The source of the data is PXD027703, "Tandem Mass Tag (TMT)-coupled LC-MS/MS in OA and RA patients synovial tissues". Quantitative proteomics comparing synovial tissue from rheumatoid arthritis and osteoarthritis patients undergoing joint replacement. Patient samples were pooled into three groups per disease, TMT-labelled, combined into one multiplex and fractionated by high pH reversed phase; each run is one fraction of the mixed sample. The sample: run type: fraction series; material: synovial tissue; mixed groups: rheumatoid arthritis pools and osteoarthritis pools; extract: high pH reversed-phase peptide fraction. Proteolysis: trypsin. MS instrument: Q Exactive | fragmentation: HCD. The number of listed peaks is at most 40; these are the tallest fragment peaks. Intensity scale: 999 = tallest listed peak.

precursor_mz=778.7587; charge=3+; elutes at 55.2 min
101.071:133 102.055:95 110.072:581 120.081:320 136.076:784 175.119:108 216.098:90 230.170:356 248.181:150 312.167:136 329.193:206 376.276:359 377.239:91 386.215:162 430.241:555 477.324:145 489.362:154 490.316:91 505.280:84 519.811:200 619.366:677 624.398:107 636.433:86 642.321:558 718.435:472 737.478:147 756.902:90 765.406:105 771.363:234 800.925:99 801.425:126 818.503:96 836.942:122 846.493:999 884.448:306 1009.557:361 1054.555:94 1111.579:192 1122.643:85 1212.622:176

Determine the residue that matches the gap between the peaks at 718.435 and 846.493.
The gap equals 128.058 and corresponds to glutamine (Q), which has a residue mass of 128.059.

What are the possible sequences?
[TMT6plex]-FLEVQYLTGGLIEPDTPGR
Estimated confidence: high, 99%

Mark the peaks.
immonium Q (101.071) | immonium E (102.055) | immonium F (120.081) | immonium Y (136.076) | y1 (175.119) | internal-TGG (216.098) | tag ion (230.170) | y3-NH3 (312.167) | y3 (329.193) | b1 (377.239) | y4 (430.241) | b3 (619.366) | y6 (642.321) | b4 (718.435) | y7 (771.363) | a5 (818.503) | b5 (846.493) | y8 (884.448) | b6 (1009.557) | y10 (1054.555) | y11 (1111.579) | b7 (1122.643) | y12 (1212.622)

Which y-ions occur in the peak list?
y1, y3, y4, y6, y7, y8, y10, y11 and y12.

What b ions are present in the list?
b1, b3, b4, b5, b6 and b7.

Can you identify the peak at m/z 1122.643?
The signal at m/z 1122.643 is annotated b7: the first 7 residues (FLEVQYL), charge 1+.